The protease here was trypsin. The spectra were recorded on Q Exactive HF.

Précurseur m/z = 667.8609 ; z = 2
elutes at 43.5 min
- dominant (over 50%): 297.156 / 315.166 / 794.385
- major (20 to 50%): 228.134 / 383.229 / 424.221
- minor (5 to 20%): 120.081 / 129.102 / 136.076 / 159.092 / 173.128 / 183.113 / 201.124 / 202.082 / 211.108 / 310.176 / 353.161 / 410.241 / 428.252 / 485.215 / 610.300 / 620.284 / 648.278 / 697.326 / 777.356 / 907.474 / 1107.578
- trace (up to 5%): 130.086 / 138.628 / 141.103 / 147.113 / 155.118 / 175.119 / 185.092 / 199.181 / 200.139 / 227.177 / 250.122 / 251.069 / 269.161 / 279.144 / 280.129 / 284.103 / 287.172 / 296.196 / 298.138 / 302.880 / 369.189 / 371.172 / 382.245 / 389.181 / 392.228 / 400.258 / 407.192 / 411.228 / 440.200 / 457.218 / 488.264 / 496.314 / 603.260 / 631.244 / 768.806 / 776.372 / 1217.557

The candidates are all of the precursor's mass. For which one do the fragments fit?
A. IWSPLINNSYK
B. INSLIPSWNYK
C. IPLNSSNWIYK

Choose B, INSLIPSWNYK.

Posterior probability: 0.99
Fragment annotation: y1 +K at 147.113 | y2 +Y at 310.176 | y3 +N at 424.221 | y4 +W at 610.300 | y5 +S at 697.326 | y6 +P at 794.385 | y7 +I at 907.474 | y9 +SL at 1107.578 | b2 +IN at 228.134 | b3 +S at 315.166 | b4 +L at 428.252 | y1-H2O at 129.102 | y1-NH3 at 130.086 | y3-NH3 at 407.192 | y6-H2O at 776.372 | y6-NH3 at 777.356 | y6-NH3++ at 389.181 | b2-NH3 at 211.108 | b3-H2O at 297.156 | b3-NH3 at 298.138 | b4-H2O at 410.241 | b4-NH3 at 411.228 | a2 at 200.139 | a3 at 287.172 | a4 at 400.258 | internal-SL-CO at 173.128 | internal-SL-H2O at 183.113 | internal-PS at 185.092 | internal-LI-CO at 199.181 | internal-SL at 201.124 | internal-NS at 202.082 | internal-LI at 227.177 | internal-PSW-H2O at 353.161 | internal-PSW at 371.172 | internal-PSWN at 485.215 | internal-PSWNY at 648.278 | immonium Y at 136.076 | immonium W at 159.092